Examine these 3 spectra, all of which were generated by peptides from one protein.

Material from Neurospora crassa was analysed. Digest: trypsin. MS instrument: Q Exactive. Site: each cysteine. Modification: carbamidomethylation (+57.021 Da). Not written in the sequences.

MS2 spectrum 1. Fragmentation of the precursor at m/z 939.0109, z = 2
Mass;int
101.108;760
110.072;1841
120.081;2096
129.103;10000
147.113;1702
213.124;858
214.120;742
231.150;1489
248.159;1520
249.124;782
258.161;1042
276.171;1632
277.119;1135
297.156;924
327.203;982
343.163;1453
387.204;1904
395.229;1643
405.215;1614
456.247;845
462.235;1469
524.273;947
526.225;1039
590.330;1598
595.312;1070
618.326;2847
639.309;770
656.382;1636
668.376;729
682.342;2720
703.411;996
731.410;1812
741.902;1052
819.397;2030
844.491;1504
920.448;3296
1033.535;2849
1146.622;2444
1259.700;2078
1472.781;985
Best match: KFEGGVIIITHSAEFTK
Conf.: 99%
Peak labels: [(101.108, "a1"), (110.072, "imm(H)"), (120.081, "imm(F)"), (129.103, "y1-18"), (147.113, "y1"), (214.120, "int(GGV)"), (248.159, "y2"), (249.124, "int(FT)"), (258.161, "b2-18"), (276.171, "b2"), (277.119, "int(FE)"), (327.203, "int(GGVI)"), (343.163, "int(EGGV)"), (387.204, "b3-18"), (395.229, "y3"), (405.215, "b3"), (462.235, "b4"), (524.273, "y4"), (590.330, "a6"), (595.312, "y5"), (618.326, "b6"), (668.376, "b13-18(2+)"), (682.342, "y6"), (703.411, "a7"), (731.410, "b7"), (741.902, "b14(2+)"), (819.397, "y7"), (844.491, "b8"), (920.448, "y8"), (1033.535, "y9"), (1146.622, "y10"), (1259.700, "y11")]

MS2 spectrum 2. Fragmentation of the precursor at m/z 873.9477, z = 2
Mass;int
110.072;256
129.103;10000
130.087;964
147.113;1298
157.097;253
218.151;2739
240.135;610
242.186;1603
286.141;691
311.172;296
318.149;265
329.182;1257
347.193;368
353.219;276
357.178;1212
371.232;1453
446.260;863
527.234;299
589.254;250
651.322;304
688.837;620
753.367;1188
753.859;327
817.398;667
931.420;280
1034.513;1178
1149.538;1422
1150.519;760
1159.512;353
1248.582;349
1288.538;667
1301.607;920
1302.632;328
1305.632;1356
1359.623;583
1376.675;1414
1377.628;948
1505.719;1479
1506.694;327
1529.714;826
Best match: LKEAGVDTSREDVEAK
Conf.: 99%
Peak labels: [(129.103, "y1-18"), (130.087, "y1-17"), (147.113, "y1"), (157.097, "int(GV)"), (218.151, "y2"), (242.186, "b2"), (329.182, "y3-18"), (347.193, "y3"), (353.219, "b3-18"), (357.178, "int(EAGV)"), (371.232, "b3"), (446.260, "y4"), (651.322, "b12(2+)"), (688.837, "y13(2+)"), (753.367, "y14(2+)"), (817.398, "y15(2+)"), (1034.513, "y9"), (1149.538, "y10"), (1248.582, "y11"), (1305.632, "y12"), (1359.623, "y13-17"), (1376.675, "y13"), (1505.719, "y14"), (1529.714, "b14")]

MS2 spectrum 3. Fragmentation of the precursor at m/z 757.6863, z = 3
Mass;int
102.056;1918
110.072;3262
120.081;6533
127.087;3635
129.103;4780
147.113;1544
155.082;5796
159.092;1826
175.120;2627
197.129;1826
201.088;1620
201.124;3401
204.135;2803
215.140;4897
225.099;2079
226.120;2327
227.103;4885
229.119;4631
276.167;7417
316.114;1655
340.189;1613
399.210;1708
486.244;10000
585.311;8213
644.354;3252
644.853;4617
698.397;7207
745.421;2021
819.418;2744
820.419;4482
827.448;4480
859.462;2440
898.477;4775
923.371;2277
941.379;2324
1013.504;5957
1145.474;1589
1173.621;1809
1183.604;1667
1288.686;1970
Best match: EIESHCANFGLDAELVSHSR
Conf.: 99%
Peak labels: [(102.056, "a1"), (110.072, "imm(H)"), (120.081, "imm(F)"), (175.120, "y1"), (201.088, "int(AE)"), (201.124, "int(LD-28)"), (215.140, "a2"), (225.099, "int(SH)"), (229.119, "int(LD)"), (316.114, "int(DAE)"), (399.210, "y3"), (486.244, "y4"), (585.311, "y5"), (698.397, "y6"), (827.448, "y7"), (898.477, "y8"), (923.371, "b8-18"), (941.379, "b8"), (1013.504, "y9"), (1145.474, "b10"), (1183.604, "y11")]

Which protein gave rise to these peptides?
Elongation factor 3 (NCU07922, Q7S9Z6).

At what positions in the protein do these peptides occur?
LKEAGVDTSREDVEAK (523-538), EIESHCANFGLDAELVSHSR (886-905), KFEGGVIIITHSAEFTK (953-969).

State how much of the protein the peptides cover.
Coverage by residue: 53 of 1056 (5%).